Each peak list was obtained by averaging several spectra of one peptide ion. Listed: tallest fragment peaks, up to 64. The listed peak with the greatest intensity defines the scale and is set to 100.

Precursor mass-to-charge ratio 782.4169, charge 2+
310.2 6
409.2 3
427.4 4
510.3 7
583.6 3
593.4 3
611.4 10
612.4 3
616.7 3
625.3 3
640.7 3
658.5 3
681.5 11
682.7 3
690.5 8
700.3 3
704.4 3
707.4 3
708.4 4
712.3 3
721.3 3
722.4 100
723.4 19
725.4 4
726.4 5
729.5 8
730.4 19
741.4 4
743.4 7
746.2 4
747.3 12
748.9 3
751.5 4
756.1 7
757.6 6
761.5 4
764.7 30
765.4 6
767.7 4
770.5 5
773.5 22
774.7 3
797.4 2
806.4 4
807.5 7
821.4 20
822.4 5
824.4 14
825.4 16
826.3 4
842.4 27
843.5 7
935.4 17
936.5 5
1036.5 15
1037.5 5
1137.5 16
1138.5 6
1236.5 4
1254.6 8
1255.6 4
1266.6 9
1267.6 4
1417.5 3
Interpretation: IAIETTNVPDTVYK, probability 0.99
Modified residues: none
Calculated mass: 1562.8192 Da
Backbone bonds with an ion: 9 of 13
Protein match: Pre-mRNA-splicing factor cwf10 (cwf10, O94316)
Location: 114-127
Taxon: Schizosaccharomyces pombe
Stretches of unproven order: I1-A2, D10-V12, Y13-K14
Marked peaks:
310.2 y2
625.3 y5
722.4 y6
821.4 y7
935.4 y8
1036.5 y9
1137.5 y10
1266.6 y11
690.5 y12 2+
743.4 b7
842.4 b8
1254.6 b12
704.4 y6-H2O
681.5 y12-H2O 2+
611.4 b6-H2O
725.4 b7-H2O
824.4 b8-H2O
825.4 b8-NH3
773.5 prec-H2O 2+
612.4 b6-H2O 13C
723.4 y6 13C
822.4 y7 13C
826.3 b8-NH3 13C
843.5 b8 13C
936.5 y8 13C
1255.6 b12 13C
1267.6 y11 13C

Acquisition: The sample comes from Schizosaccharomyces pombe. Fragmentation type: CID. MS2 resolution: low (0.5 m/z tolerance).